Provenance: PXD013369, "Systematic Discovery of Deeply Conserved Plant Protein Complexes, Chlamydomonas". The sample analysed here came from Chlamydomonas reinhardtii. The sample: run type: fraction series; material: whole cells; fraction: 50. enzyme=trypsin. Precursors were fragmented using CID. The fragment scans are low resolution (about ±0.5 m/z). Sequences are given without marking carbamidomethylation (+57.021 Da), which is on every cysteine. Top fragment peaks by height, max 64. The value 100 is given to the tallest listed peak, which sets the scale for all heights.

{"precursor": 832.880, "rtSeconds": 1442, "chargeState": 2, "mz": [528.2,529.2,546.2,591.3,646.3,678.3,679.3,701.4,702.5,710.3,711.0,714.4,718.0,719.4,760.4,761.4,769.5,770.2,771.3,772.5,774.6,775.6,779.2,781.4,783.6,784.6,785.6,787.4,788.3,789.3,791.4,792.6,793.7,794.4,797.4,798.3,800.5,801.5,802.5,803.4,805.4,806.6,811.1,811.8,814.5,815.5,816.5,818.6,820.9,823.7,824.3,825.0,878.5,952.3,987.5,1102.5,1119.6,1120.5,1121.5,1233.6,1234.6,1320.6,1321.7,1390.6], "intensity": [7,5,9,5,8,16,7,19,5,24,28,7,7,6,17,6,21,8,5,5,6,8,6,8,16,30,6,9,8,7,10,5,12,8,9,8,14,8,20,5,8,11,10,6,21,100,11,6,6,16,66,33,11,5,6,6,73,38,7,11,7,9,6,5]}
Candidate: ACLSNPGSSLSSNDQK
Est. probability: 0.99
Alternatives: none
PTMs: only the fixed ones; Chemical formula: C65H109N21O28S; Precursor neutral mass: 1663.745 Da; Order taken from the database: C2-L3, P6-S8, S12-D14, Q15-K16
Labelled peaks: y11 = 1119.6, precursor-H2O++ = 824.3, y11 iso1 = 1120.5, y6 = 678.3, y12 = 1233.6, y8 = 878.5, y7 = 791.4, y15++ = 797.4, b5 = 546.2, y13 = 1320.6, b8 = 787.4, b5-H2O = 528.2, y12 iso1 = 1234.6, y6 iso1 = 679.3, b10 = 987.5, y13 iso1 = 1321.7, y11-NH3 = 1102.5, y7 iso1 = 792.6, y5 = 591.3, b14 = 1390.6